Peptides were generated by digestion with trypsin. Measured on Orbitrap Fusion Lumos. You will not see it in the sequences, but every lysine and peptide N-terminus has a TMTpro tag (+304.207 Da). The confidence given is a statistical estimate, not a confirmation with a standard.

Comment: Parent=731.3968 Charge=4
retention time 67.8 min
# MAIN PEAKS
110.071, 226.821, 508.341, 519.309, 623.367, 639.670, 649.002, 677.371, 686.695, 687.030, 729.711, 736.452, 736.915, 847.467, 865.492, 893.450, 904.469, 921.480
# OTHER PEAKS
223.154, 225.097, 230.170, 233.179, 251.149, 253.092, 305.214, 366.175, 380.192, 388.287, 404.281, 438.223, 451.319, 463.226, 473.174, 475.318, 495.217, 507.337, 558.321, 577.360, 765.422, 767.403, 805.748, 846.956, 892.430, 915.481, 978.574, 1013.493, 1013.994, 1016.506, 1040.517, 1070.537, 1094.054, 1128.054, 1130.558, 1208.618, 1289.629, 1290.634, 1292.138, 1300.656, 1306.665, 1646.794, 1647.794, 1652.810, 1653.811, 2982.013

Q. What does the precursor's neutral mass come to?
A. A neutral mass of 2921.558 Da follows from (m/z − 1.00728) × 4.

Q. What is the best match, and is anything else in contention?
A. VDSASEFKGYDHLELN(+0.98)GK
Est. probability: 99%
Close rivals: nothing close

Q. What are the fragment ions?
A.
H immonium	110.07
int. HL-CO	223.15
int. DH-CO	225.10
int. HL	251.15
int. DH	253.09
whole tag	305.21
int. DHL	366.18
int. HLE	380.19
b1	404.28
y1	451.32
int. GYDH	473.17
int. DHLE	495.22
y2	508.34
b2	519.31
y7 2+	558.32
y3	623.37
b12 3+	649.00
b4	677.37
b13 3+	686.70
b13 3+ isotope	687.03
b14 3+	729.71
y4	736.45
b8 2+	736.92
b9 2+	765.42
b15 3+	767.40
b16 3+	805.75
b10 2+	846.96
y5	865.49
b6	893.45
b11 2+	904.47
y6	978.57
b7	1040.52
b14 2+	1094.05

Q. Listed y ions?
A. y1, y2, y3, y4, y5, y6 and y7.

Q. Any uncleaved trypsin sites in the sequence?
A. Cleavage was missed after K8, for a total of 1.

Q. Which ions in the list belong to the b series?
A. b1, b2, b4, b6, b7, b8, b9, b10, b11, b12, b13, b14, b15 and b16.

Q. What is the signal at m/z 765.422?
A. The signal at m/z 765.422 corresponds to b9 2+, namely the first 9 residues (VDSASEFKG), charge 2+.